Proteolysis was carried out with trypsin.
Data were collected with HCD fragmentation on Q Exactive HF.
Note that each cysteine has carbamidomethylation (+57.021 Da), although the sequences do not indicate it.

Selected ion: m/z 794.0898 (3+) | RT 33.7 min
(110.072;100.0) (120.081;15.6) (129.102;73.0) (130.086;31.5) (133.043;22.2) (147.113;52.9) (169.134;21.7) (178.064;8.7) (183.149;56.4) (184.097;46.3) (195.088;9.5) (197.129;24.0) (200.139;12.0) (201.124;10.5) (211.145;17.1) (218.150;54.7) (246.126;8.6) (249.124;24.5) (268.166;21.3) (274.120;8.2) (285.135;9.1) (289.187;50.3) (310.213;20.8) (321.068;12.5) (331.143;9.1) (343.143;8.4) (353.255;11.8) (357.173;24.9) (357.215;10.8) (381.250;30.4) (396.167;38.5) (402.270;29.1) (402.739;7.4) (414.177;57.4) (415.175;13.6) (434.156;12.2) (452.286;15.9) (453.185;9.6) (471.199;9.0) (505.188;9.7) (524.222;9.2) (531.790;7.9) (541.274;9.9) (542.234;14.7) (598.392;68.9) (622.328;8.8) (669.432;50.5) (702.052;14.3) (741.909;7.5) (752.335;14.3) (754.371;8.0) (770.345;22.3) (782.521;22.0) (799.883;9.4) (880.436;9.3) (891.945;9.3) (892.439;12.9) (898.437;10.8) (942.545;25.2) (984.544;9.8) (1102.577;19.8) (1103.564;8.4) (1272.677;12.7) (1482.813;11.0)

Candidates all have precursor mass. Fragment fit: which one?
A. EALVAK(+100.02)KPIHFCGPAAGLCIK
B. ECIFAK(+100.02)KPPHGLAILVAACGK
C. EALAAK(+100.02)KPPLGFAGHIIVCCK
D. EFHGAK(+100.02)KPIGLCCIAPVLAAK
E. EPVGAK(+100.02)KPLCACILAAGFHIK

(D)

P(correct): 98%
Ion assignments:
* 110.072 = immonium H
* 120.081 = immonium F
* 129.102 = y1-H2O
* 130.086 = y1-NH3
* 133.043 = immonium C(cam)
* 147.113 = y1
* 169.134 = internal PV-CO
* 183.149 = internal PI-CO
* 195.088 = internal HG
* 197.129 = internal PV
* 200.139 = y2-H2O
* 201.124 = y2-NH3
* 211.145 = internal PI
* 218.150 = y2
* 246.126 = internal LC-CO
* 249.124 = a2
* 268.166 = internal PIG
* 274.120 = internal LC
* 285.135 = internal FH
* 289.187 = y3
* 310.213 = internal PVL
* 321.068 = internal CC
* 331.143 = internal GLC
* 357.215 = internal K(+100.02)K
* 381.250 = internal PIGL
* 396.167 = b3-H2O
* 402.270 = y4
* 414.177 = b3
* 434.156 = internal LCC
* 452.286 = internal PVLAA
* 453.185 = b4-H2O
* 471.199 = b4
* 505.188 = internal CCIA
* 524.222 = b5-H2O
* 542.234 = b5
* 598.392 = y6
* 669.432 = y7
* 702.052 = y19(3+)
* 741.909 = y14(2+)
* 752.335 = b6-H2O
* 770.345 = b6
* 782.521 = y8
* 799.883 = b13(2+)
* 880.436 = b7-H2O
* 891.945 = b15(2+)
* 892.439 = b15(2+) iso1
* 898.437 = b7
* 942.545 = y9
* 1102.577 = y10
* 1272.677 = y12
* 1482.813 = y14